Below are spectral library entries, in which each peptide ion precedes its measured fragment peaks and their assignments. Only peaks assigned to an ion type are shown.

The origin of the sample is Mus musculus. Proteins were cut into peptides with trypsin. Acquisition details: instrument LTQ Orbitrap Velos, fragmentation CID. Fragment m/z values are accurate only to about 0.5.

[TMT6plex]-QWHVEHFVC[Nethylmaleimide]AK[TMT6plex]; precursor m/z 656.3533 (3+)
341.2 54 b3 2+
376.3 114 y1
447.3 195 y2
455.3 178 b5 2+
523.8 823 b6 2+
529.7 270 y6 2+
544.3 44 b2
594.4 51 y7 2+
597.4 999 b7 2+
643.9 84 y8 2+
646.9 480 b8 2+
675.3 751 y3
676.3 119 y3 isotope
681.4 263 b3
760.8 96 b9 2+
774.4 838 y4
775.4 115 y4 isotope
780.4 235 b4
781.4 32 b4 isotope
805.4 41 y10 2+
909.4 391 b5
910.4 59 b5 isotope
921.5 551 y5
922.4 80 y5 isotope
1046.6 35 b6
1058.4 62 y6
Match confidence: 99%

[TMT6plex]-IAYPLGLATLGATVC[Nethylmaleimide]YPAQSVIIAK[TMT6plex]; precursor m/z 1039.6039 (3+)
376.3 45 y1
447.3 92 y2
560.4 56 y3
577.3 59 b3
578.5 59 y9 2+
673.4 83 y4
686.1 131 b12 2+
727.7 272 b13-H2O 2+
736.7 98 b13 2+
777.2 999 b14-H2O 2+
844.4 62 b6
859.5 47 y6
957.6 57 b7
981.9 65 b16 2+
1028.5 78 b8
1029.6 47 b8 isotope
1155.6 344 y9
1156.6 378 y20-H2O 2+
1242.7 126 b10
1243.7 106 b10 isotope
1279.4 40 b22 2+
1318.7 141 y10
1370.7 40 b12
1546.8 314 y11
Match confidence: 99%

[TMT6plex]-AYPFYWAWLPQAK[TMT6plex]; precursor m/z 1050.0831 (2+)
376.2 140 y1
672.4 999 y4
673.5 167 y4 isotope
768.4 127 y5-NH3
785.5 370 y5
871.4 231 b5
971.6 172 y6
1041.2 165 prec-H2O 2+
1128.7 425 b7
1228.6 279 y8
1229.7 169 y8 isotope
1286.7 107 a8
1314.7 309 b8
1315.7 119 b8 isotope
1427.7 406 b9
1635.9 368 y11
1723.8 108 b12
Match confidence: 99%

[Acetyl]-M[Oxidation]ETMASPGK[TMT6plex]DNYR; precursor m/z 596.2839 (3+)
190.1 71 b1
420.3 78 b3
533.2 243 b4-H2O
534.3 67 b4-H2O isotope
539.9 919 y7 2+
551.2 135 b4
583.3 636 y8 2+
590.3 239 prec-H2O 3+
604.3 58 b5-H2O
618.9 972 y9 2+
622.2 181 b5
684.5 218 y10 2+
691.3 75 b6-H2O
709.3 256 b6
735.0 181 y11 2+
790.5 314 y12-H2O 2+
799.4 999 y12 2+
Match confidence: 99%